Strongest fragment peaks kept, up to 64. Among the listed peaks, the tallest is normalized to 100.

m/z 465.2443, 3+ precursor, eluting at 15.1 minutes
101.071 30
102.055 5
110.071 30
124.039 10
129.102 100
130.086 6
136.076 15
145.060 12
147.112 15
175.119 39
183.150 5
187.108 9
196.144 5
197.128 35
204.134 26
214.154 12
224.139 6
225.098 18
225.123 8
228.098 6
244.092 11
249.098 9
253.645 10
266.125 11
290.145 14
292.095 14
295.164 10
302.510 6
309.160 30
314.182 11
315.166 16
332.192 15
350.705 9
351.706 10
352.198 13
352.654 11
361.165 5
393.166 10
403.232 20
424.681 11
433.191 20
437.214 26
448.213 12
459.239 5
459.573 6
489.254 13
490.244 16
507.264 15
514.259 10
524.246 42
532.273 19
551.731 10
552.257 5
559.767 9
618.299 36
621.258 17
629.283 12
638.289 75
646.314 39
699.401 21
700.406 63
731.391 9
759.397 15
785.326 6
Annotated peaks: 147.112 -> y1 +K; 204.134 -> y2 +G; 332.192 -> y3 +Q; 403.232 -> y4 +A; 532.273 -> y5 +E; 646.314 -> y6 +N; 759.397 -> y7 +L; 507.264 -> b4; 129.102 -> y1-H2O; 130.086 -> y1-NH3; 187.108 -> y2-NH3; 314.182 -> y3-H2O; 315.166 -> y3-NH3; 514.259 -> y5-H2O; 629.283 -> y6-NH3; 224.139 -> b2-H2O; 225.123 -> b2-NH3; 352.198 -> b3-H2O; 489.254 -> b4-H2O; 490.244 -> b4-NH3; 618.299 -> b5-NH3; 309.160 -> b5-H2O++; 101.071 -> a1; 214.154 -> a2; 459.239 -> parent-H2O+++; 459.573 -> parent-NH3+++; 102.055 -> imm. E; 110.071 -> imm. H
Proposed sequence: QLQHQLNEAQGK
Confidence in the match: 99%
Modifications: none; Chemical formula: C58H96N20O20; Calculated monoisotopic mass: 1392.7110 Da; Explained intensity: 47%; Backbone bonds with an ion: 8 of 11; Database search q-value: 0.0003; Residues whose order the peaks leave open: Q1-H4
Likely also present: SGM[+15.9949]NSFDR (2+), giving 145.060 -> b2; 175.119 -> y1; 290.145 -> y2; 292.095 -> b3; 437.214 -> y3; 524.246 -> y4; 638.289 -> y5; 785.326 -> y6

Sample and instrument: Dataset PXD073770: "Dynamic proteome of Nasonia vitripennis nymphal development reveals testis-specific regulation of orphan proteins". The sample under study is from Nasonia vitripennis. Proteins were cut into peptides with trypsin. Data acquired on Q Exactive HF.